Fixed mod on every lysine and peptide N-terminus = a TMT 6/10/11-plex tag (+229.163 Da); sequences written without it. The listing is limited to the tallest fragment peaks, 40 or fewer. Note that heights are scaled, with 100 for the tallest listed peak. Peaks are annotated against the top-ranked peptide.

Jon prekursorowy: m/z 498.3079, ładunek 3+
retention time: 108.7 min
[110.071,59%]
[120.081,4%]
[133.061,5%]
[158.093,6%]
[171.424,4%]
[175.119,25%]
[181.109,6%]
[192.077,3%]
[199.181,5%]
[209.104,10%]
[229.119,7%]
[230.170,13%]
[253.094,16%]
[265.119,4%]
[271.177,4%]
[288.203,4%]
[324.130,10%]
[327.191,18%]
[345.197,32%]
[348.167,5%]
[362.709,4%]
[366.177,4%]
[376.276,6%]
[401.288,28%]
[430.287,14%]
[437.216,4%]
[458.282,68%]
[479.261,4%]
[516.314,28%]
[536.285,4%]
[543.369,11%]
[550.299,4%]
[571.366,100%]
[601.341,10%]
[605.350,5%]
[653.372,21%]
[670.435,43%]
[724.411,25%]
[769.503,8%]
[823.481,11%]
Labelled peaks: 175.119 = y1 +R, 288.203 = y2 +I, 401.288 = y3 +L, 516.314 = y4 +D, 653.372 = y5 +H, 327.191 = y5++, 724.411 = y6 +A, 362.709 = y6++, 823.481 = y7 +V, 345.197 = b1 +D, 458.282 = b2 +L, 571.366 = b3 +L, 670.435 = b4 +V, 769.503 = b5 +V, 158.093 = y1-NH3, 271.177 = y2-NH3, 430.287 = a2, 543.369 = a3, 181.109 = internal AH-CO, 209.104 = internal AH, 229.119 = internal DL, 253.094 = internal HD, 324.130 = internal AHD, 366.177 = internal HDL, 437.216 = internal AHDL, 479.261 = internal HDLI, 110.071 = imm(H), 230.170 = tag ion
Sequence: DLLVVAHDLIR (confidence 99%)
Mods: only the fixed ones; Molecular formula: C65[13C]4H118N17[15N]O18; Calculated monoisotopic mass: 1491.8976 Da; Mass error: +2.9 ppm; Matched intensity: 91%; Cleavages seen: 10 of 10; Source protein: Protein FAM118A (FAM118A, Q9NWS6); Taxon: Homo sapiens; Precursor neutral mass: 1491.902 Da

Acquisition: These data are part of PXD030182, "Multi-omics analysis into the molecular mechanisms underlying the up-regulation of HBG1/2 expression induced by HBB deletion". This sample is of Homo sapiens origin. The sample: strain: HUDEP2; material: cells; mixed conditions: wild type and HBB knockout. Digestion protease: trypsin. Instrument and fragmentation method: LTQ Orbitrap, HCD.